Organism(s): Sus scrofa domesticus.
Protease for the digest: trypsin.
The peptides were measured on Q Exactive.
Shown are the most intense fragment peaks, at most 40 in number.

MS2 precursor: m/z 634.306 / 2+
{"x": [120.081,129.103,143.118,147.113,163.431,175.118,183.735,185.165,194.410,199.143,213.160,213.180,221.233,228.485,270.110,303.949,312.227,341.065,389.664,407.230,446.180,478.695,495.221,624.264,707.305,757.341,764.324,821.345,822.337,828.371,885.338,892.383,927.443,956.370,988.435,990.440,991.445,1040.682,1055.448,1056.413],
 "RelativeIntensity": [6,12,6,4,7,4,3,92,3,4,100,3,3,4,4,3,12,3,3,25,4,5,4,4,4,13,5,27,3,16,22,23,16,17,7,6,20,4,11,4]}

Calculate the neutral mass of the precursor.
Neutral mass: 1266.597 Da; formula: (m/z − 1.00728) × 2.

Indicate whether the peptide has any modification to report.
Yes. Modification list: oxidation on M7 and oxidation on M10.

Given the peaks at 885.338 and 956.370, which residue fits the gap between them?
Observed 71.032, residue mass 71.037, matched to alanine (A).

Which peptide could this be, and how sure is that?
IVVAGGM(ox)ENM(ox)SK (confidence 99%)

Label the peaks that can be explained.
{"y1-H2O": 129.103, "y1": 147.113, "a2": 185.165, "internal VV": 199.143, "b2": 213.160, "b3": 312.227, "y9^2+": 478.695, "y4": 495.221, "y5": 624.264, "y6-CH4SO": 707.305, "y7-CH4SO": 764.324, "y8-CH4SO": 821.345, "y8": 885.338, "y9-CH4SO": 892.383, "y9": 956.370, "y10-CH4SO": 991.445, "y10": 1055.448}

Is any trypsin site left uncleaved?
Zero missed sites.

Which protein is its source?
Sterol O-acyltransferase 2 (ACAT2, A0A0B8RZS7), residues 113 to 124.

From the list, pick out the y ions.
y1, y4, y5, y8, y9 and y10.

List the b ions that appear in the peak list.
b2 and b3.